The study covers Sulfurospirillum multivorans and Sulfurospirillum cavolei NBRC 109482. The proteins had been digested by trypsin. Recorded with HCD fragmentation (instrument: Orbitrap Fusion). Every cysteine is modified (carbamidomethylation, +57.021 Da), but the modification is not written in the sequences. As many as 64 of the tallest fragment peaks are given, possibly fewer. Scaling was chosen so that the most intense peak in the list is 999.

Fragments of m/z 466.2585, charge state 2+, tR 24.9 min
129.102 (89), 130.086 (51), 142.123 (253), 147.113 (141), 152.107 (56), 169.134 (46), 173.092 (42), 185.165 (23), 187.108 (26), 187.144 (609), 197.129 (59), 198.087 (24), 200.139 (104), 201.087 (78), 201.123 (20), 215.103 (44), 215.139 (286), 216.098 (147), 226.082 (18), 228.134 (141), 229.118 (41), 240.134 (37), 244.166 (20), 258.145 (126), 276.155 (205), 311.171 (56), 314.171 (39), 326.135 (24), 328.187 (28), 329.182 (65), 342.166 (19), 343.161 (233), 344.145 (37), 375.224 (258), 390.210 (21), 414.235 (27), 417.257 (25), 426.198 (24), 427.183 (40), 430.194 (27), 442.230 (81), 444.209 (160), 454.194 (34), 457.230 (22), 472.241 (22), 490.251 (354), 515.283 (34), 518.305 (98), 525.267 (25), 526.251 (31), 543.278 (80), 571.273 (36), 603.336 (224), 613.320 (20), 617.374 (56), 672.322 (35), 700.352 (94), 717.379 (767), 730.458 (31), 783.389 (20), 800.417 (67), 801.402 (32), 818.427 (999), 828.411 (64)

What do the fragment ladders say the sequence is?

Since the precursor at m/z 466.2585 has charge 2+, its neutral mass is 930.502 Da.

y series read C-terminus first; origin at water plus a proton (19.018):
y1 147.113: +128.095 = K
y2 276.155: +129.042 = E
y3 375.224: +99.069 = V
y4 490.251: +115.027 = D
y5 603.336: +113.085 = L/I
y6 717.379: +114.043 = N
y7 818.427: +101.048 = T
Spacing between the final y ion and MH+: 113.08 = L/I

Beginning at a proton (1.007), read the b ions from the N-terminus:
b2 215.139: +214.132 = a gap that fits L/I + T (order open)
b3 329.182: +114.043 = N

The match is ITNIDVEK (calculated mass 930.502 Da). The steps do not tell L from I, so the letters chosen there are not shown by the ladders.

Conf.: 99%
Peak annotations: 129.102 [y1-18], 130.086 [y1-17], 147.113 [y1], 187.108 [internal DV-28], 187.144 [a2], 197.129 [b2-18], 198.087 [internal TN-18], 200.139 [internal NI-28], 201.123 [internal ID-28], 215.103 [internal DV], 215.139 [b2], 216.098 [internal TN], 228.134 [internal NI], 229.118 [internal ID], 258.145 [y2-18], 276.155 [y2], 311.171 [b3-18], 326.135 [internal DVE-18], 328.187 [internal IDV], 329.182 [b3], 343.161 [internal NID], 344.145 [internal DVE], 375.224 [y3], 442.230 [internal NIDV], 444.209 [internal TNID], 457.230 [internal IDVE], 472.241 [y4-18], 490.251 [y4], 603.336 [y5], 700.352 [y6-17], 717.379 [y6], 800.417 [y7-18], 801.402 [y7-17], 818.427 [y7]